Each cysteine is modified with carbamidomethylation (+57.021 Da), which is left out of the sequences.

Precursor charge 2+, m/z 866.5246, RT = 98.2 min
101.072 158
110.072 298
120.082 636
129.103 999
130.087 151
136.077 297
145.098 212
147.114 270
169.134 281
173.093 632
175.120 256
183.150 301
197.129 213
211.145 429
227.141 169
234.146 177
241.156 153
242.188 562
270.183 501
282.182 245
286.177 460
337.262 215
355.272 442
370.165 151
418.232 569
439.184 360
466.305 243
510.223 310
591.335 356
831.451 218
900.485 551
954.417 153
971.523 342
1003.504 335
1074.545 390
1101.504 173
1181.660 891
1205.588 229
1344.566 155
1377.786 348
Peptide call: LKLPVPIAPNSNVELK (very likely, 90%)
PTMs: none | Elemental formula: C80H138N20O22 | Cleavages seen: 6 of 15 | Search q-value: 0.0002 | Source protein: Dolichyl-diphosphooligosaccharide--protein glycosyltransferase subunit 1 (OST1, A0A1D8PK87) | Location: 105-120 | Organism: Candida albicans | Measured neutral mass: 1731.035 Da
Annotated peaks:
y1-H2O+ 129.103
y1-NH3+ 130.087
y1+ 147.114
b2+ 242.188
int PIA 282.182
b3-H2O+ 337.262
b3+ 355.272
y11++ 591.335
y8+ 900.485
y9+ 971.523
y11+ 1181.660
y13+ 1377.786

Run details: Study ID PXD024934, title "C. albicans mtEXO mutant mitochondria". The sample was prepared from Candida albicans. Sample details: material: isolated mitochondria; extract: FASP trypsin digest. Peptides were produced with trypsin as the protease. Tandem mass spectra were obtained on LTQ Orbitrap Elite by means of HCD fragmentation.